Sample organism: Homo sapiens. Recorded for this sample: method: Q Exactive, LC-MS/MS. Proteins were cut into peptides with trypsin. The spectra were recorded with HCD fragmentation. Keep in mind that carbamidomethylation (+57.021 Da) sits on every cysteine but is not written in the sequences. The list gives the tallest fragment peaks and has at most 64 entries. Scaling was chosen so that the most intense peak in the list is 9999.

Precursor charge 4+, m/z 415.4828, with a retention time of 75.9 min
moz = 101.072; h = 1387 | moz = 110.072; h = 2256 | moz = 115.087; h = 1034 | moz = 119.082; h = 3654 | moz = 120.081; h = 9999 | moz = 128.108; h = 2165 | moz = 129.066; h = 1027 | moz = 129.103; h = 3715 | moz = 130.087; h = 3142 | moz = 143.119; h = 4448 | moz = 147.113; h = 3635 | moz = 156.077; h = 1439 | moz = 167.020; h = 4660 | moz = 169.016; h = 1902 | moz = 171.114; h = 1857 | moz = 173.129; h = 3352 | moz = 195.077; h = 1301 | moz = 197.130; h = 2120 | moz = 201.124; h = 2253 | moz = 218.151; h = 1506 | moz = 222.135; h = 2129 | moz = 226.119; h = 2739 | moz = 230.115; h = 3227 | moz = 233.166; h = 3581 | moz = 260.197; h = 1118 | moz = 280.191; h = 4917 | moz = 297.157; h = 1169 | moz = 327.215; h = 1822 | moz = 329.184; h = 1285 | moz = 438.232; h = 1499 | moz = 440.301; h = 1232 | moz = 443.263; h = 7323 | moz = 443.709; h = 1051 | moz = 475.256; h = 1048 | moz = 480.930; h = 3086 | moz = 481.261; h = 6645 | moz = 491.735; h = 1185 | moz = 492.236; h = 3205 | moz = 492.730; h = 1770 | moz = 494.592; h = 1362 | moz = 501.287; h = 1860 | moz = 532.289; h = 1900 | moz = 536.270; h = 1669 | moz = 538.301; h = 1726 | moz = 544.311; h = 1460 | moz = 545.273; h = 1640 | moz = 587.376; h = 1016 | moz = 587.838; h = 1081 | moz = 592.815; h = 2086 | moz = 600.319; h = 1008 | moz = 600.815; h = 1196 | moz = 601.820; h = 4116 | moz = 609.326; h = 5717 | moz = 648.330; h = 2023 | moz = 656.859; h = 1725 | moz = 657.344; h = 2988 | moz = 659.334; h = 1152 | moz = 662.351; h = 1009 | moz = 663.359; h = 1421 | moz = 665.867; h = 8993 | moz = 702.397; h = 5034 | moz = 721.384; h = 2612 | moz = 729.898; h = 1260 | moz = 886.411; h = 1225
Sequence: VTQLTDRWQRIDK
Estimated probability: 90%
Modified residues: none | Chemical formula: C72H119N23O22 | Monoisotopic mass: 1657.8900 Da | Order not shown by the fragments: V1-T2, T5-D6, R7-D12
Matched peaks: 665.867 y10++, 609.326 y9++, 129.103 y1-H2O, 147.113 y1, 173.129 a2, 130.087 y1-NH3, 721.384 y11-NH3++, 201.124 b2, 501.287 y7++, 656.859 y10-H2O++, 101.072 immonium Q, 329.184 b3, 729.898 y11++, 600.815 y9-NH3++, 600.319 y9-H2O++
Probable second peptide in the scan: AVRLFDTPQAK, 3+, precursor 415.91. Ions: 171.114 b2, 218.151 y2, 327.215 b3, 440.301 b4, 443.263 y4, 544.311 y5, 659.334 y6, 702.397 b6